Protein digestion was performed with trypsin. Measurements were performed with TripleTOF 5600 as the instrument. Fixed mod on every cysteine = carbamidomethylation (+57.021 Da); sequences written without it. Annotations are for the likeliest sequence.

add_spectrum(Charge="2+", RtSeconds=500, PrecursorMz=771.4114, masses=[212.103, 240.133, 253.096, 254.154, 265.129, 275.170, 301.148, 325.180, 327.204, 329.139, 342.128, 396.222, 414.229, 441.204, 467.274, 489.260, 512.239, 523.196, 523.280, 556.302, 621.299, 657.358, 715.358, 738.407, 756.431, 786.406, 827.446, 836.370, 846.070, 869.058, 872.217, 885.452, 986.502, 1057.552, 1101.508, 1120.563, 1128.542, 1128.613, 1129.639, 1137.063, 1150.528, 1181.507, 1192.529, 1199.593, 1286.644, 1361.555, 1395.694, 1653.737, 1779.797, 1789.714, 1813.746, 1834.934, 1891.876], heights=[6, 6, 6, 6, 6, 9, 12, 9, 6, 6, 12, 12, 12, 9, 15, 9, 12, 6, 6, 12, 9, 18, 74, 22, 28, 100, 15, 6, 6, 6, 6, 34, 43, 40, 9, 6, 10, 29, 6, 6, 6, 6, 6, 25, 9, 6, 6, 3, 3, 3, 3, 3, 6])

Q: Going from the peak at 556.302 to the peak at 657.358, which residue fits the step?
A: A difference of 101.056 is observed; it matches threonine (T), residue mass 101.048.

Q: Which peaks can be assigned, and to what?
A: 275.170 y3 | 301.148 internal AASA | 325.180 b4-18 | 342.128 internal PED | 396.222 b5-18 | 414.229 b5 | 489.260 y5 | 556.302 b7 | 657.358 b8 | 715.358 y7 | 738.407 b9-18 | 756.431 b9 | 786.406 y8 | 827.446 b10 | 885.452 y9 | 986.502 y10 | 1057.552 y11 | 1199.593 y13 | 1286.644 y14 | 1395.694 b16

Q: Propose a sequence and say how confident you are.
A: LAASAAATVAPEDVAGK
Certainty: high

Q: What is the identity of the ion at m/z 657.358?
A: m/z 657.358 = b8; the first 8 residues (LAASAAAT), charge 1+.